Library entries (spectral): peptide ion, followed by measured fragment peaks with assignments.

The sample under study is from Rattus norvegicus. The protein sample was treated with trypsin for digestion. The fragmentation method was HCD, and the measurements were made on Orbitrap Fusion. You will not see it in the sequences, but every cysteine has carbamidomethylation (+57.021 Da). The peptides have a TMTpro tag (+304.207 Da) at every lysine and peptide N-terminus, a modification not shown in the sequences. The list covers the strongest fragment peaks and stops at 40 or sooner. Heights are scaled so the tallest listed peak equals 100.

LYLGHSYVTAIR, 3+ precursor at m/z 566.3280
(1279.677, 7) = y11
(1116.614, 10) = y10
(1003.531, 25) = y9
(946.510, 10) = y8
(819.435, 7)
(809.451, 100) = y7
(751.467, 95) = b4
(722.419, 49) = y6
(694.445, 30) = b3
(581.362, 85) = b2
(560.808, 8) = b7-H2O 2+
(559.356, 36) = y5
(553.366, 14) = a2
(504.245, 7)
(488.282, 22) = b6 2+
(479.277, 29) = b6-H2O 2+
(473.758, 9) = y8 2+
(464.753, 13) = y8-H2O 2+
(460.288, 25) = y4
(451.320, 11)
(444.767, 18) = b5 2+
(430.769, 18)
(418.298, 77) = b1
(390.303, 23) = a1
(359.240, 8) = y3
(342.213, 7) = y3-NH3
(305.214, 21) = intact tag
(271.176, 16) = y2-NH3
(264.109, 7)
(254.150, 6)
(251.102, 8) = internal SY
(230.170, 9)
(225.098, 10) = internal HS
(223.108, 9) = internal SY-CO
(195.088, 18) = internal GH
(175.119, 44) = y1
(173.498, 10)
(167.093, 16) = internal GH-CO
(158.092, 8) = y1-NH3
(136.076, 24) = immonium Y
How sure: 99%

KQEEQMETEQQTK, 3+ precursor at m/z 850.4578
(1543.730, 8)
(1539.717, 9)
(1196.624, 15)
(1195.119, 11)
(1038.573, 11) = y6
(937.527, 10) = y5
(880.463, 7)
(871.449, 11) = b9 2+
(862.443, 7) = b9-H2O 2+
(845.120, 12)
(834.452, 85)
(833.454, 9)
(808.473, 100)
(807.471, 11)
(806.928, 11) = b8 2+
(797.922, 8) = b8-H2O 2+
(792.425, 8)
(791.459, 8) = y4-NH3
(756.403, 21) = b7 2+
(695.389, 29)
(691.882, 15) = b6 2+
(680.425, 19) = y3
(663.399, 11) = y3-NH3
(626.362, 43) = b5 2+
(612.365, 8)
(566.346, 20)
(562.333, 16) = b4 2+
(552.367, 41) = y2
(548.336, 8)
(497.812, 7) = b3 2+
(451.320, 99) = y1
(434.257, 7)
(388.288, 18)
(369.262, 9) = b1 2+
(305.214, 34) = intact tag
(240.098, 8)
(233.180, 19)
(232.177, 11)
(230.170, 47)
(173.498, 17)
How sure: 99%

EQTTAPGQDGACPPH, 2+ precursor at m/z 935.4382
(1405.532, 7)
(1232.609, 6) = b9
(1178.574, 6)
(1061.627, 13)
(1035.429, 9) = y10
(835.448, 41) = b5
(817.435, 9) = b5-H2O
(807.450, 8) = a5
(791.419, 10)
(764.411, 35) = b4
(726.392, 7)
(720.386, 9)
(686.257, 6)
(658.260, 6)
(652.864, 8)
(638.271, 11) = y6
(622.240, 6)
(564.911, 6)
(562.314, 9) = b2
(554.812, 10)
(554.310, 9)
(531.317, 72)
(530.817, 7)
(510.213, 10) = y4
(483.898, 12)
(455.189, 8) = internal PGQDG
(434.256, 11) = b1
(398.167, 7) = internal PGQD
(389.673, 7)
(350.182, 100) = y3
(305.214, 7) = intact tag
(283.140, 11) = internal PGQ
(271.561, 6)
(253.130, 26) = y2
(235.119, 20) = y2-H2O
(227.037, 15)
(213.123, 7)
(173.502, 38)
(173.497, 25)
(156.077, 42) = y1
How sure: 99%

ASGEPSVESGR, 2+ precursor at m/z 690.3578
(1224.590, 98)
(1222.584, 63)
(1219.572, 97)
(1218.572, 36)
(1207.566, 16)
(1206.567, 10)
(1205.564, 8)
(1204.563, 8)
(1201.552, 15)
(1150.545, 14)
(1075.500, 7)
(1061.543, 9) = b8
(1004.464, 23) = y10
(917.431, 10) = y9
(833.432, 14) = b6
(815.421, 13) = b6-H2O
(731.368, 100) = y7
(714.342, 17) = y7-NH3
(681.353, 8) = p-H2O 2+
(671.335, 9)
(658.870, 10)
(649.347, 62) = b4
(621.352, 14) = a4
(547.283, 7) = y5
(520.305, 10) = b3
(463.283, 9) = b2
(413.203, 12) = internal EPSV
(376.252, 31) = b1
(348.256, 14) = a1
(319.172, 63) = y3
(305.214, 10) = intact tag
(302.146, 11) = y3-NH3
(266.150, 10)
(233.180, 10)
(232.140, 7) = y2
(230.170, 18)
(185.092, 7) = internal PS
(175.119, 25) = y1
(173.500, 10)
(158.092, 15) = y1-NH3
How sure: 99%